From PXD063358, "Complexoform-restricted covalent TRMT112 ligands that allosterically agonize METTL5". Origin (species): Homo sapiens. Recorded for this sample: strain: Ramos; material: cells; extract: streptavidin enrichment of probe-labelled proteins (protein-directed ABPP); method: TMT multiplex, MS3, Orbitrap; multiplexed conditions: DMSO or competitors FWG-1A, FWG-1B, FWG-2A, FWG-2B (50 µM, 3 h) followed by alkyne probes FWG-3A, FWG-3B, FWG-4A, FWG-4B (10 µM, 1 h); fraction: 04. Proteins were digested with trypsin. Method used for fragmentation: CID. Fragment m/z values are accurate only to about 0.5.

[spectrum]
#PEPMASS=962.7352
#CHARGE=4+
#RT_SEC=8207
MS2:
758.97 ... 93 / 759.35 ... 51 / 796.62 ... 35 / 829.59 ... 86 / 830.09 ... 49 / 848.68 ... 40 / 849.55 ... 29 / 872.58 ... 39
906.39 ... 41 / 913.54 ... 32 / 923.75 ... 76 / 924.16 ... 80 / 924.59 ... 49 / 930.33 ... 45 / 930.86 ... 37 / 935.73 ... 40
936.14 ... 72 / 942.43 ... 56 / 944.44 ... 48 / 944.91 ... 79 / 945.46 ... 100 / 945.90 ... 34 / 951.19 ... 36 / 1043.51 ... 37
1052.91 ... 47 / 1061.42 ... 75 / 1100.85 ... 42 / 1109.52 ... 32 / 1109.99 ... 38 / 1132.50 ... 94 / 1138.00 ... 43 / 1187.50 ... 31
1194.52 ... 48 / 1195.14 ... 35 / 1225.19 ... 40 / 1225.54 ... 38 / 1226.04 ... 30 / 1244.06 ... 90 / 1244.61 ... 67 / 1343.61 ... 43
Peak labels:
mz,ion
872.58,y17++
924.16,b11++
1061.42,y9
1132.50,y10
1138.00,b15++
1194.52,b16++
1244.06,b17++
Proposed peptides:
1) (+304.21)-EK(+304.21)NTSSETTMEEELGLVGATADDTEAELIR, probable
Monoisotopic mass: 3846.9178 Da
Share of listed intensity explained: 23%
Bond coverage: 7 of 29
Protein's organism: Homo sapiens